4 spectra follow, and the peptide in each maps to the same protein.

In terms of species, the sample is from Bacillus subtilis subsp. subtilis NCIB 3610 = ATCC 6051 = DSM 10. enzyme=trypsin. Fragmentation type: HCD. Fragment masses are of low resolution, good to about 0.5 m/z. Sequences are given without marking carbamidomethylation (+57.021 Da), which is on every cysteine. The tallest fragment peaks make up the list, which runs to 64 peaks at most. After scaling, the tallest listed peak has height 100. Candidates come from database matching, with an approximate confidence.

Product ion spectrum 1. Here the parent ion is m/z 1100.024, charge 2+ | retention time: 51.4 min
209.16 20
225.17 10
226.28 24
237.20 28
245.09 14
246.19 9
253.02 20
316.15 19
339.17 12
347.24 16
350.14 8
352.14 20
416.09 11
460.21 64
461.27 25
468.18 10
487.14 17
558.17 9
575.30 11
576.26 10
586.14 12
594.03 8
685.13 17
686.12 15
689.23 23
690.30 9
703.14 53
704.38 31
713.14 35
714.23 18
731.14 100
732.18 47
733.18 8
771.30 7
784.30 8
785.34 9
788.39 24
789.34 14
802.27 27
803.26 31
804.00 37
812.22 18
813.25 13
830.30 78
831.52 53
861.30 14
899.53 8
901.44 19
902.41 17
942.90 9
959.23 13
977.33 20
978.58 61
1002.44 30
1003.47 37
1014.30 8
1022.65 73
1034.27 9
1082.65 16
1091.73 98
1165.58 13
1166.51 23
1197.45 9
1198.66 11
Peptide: EDAYDHVFGYTIVNDITAR (0.99)
Matched peaks: 731.14: b6, 830.30: b7, 460.21: y4, 732.18: b6 iso1, 713.14: b6-H2O, 803.26: y14^2+, 1002.44: y9, 802.27: a7, 461.27: y4 iso1, 788.39: y7, 689.23: y6, 977.33: b8, 316.15: b3, 901.44: y8, 714.23: b6-H2O iso1, 812.22: b7-H2O, 347.24: y3, 789.34: y7 iso1, 245.09: b2, 959.23: b8-H2O, 1165.58: y10, 575.30: y5, 690.30: y6 iso1, 1034.27: b9, 1197.45: b10, 594.03: b5, 771.30: y7-NH3

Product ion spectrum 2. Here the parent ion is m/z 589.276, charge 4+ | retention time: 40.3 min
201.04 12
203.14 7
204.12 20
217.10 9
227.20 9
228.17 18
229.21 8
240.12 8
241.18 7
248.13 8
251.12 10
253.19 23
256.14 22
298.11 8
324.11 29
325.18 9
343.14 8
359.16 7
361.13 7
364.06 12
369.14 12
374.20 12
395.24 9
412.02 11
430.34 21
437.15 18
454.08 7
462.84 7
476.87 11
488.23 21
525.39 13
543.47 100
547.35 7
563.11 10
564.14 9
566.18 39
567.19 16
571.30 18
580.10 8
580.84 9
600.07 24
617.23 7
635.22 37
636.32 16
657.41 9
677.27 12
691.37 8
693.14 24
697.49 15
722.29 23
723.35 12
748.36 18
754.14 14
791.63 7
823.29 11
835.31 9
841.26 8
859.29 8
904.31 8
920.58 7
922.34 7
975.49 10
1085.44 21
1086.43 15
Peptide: DHAIEMGSEADIPEHPMVFTK (0.99)
Matched peaks: 543.47: y9^2+, 566.18: b5, 635.22: b12^2+, 324.11: b3, 600.07: y10^2+, 722.29: y6, 1085.44: y9, 430.34: y7^2+, 437.15: b4, 748.36: b14^2+ or y13-H2O^2+, 567.19: b5 iso1, 1086.43: y9 iso1, 754.14: b7, 723.35: y6 iso1, 823.29: b8-H2O, 657.41: y11^2+, 395.24: y3, 841.26: b8, 248.13: y2, 859.29: y7

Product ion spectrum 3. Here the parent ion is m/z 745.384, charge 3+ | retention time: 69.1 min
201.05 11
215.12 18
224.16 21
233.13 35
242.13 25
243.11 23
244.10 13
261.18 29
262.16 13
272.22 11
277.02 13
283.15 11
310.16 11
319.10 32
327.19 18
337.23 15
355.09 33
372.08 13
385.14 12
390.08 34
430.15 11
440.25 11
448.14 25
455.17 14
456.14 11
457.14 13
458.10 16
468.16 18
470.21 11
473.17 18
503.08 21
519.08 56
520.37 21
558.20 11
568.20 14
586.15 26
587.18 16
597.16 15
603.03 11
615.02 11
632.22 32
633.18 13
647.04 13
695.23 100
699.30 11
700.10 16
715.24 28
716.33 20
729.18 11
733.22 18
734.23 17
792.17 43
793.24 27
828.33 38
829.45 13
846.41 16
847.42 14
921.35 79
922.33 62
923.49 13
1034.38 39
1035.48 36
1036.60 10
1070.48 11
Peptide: LFELETIPGSLIECIAEGDK (0.99)
Matched peaks: 695.23: y13^2+, 921.35: y8, 519.08: y5, 792.17: y7, 1034.38: y9, 828.33: b7-H2O, 233.13: a2, 390.08: b3, 319.10: y3, 632.22: y6 or b5, 261.18: b2, 715.24: b6-H2O, 793.24: y7 iso1, 448.14: y4, 733.22: b6, 846.41: b7, 372.08: b3-H2O, 829.45: b7-H2O iso1

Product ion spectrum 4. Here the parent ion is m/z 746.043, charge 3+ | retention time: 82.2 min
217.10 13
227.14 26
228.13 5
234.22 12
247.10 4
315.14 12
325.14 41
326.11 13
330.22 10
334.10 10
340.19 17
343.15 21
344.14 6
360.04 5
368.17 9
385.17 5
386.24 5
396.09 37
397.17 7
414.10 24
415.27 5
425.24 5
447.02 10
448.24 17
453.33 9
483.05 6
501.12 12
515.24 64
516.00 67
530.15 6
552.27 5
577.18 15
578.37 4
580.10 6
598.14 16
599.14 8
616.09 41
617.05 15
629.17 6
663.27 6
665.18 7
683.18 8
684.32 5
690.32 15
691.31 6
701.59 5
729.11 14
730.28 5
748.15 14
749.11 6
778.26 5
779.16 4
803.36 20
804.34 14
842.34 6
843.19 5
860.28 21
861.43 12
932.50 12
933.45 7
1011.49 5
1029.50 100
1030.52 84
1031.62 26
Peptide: [-17.0265]-QSGSASDMIFSIPELIETLSK (0.99)
Matched peaks: 1029.50: y9, 515.24: y9^2+, 325.14: b4-H2O, 616.09: b7, 396.09: b5-H2O, 414.10: b5, 343.15: b4, 860.28: b9, 803.36: y7, 448.24: y4, 598.14: b7-H2O, 577.18: y5, 617.05: b7 iso1, 690.32: y6, 729.11: b8-H2O, 217.10: y2-NH3, 234.22: y2, 932.50: y8, 861.43: b9 iso1, 501.12: b6, 330.22: y3-NH3, 933.45: y8 iso1, 691.31: y6 iso1, 483.05: b6-H2O, 842.34: b9-H2O, 730.28: b8-H2O iso1, 415.27: b5 iso1, 1011.49: y9-H2O, 578.37: y5 iso1

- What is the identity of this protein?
  Oxaloacetate tautomerase YisK (yisK, O06724).

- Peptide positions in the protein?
  LFELETIPGSLIECIAEGDK (33-52), DHAIEMGSEADIPEHPMVFTK (103-123), EDAYDHVFGYTIVNDITAR (165-183), QSGSASDMIFSIPELIETLSK (232-252).

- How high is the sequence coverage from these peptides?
  Coverage 27% (81/301 residues).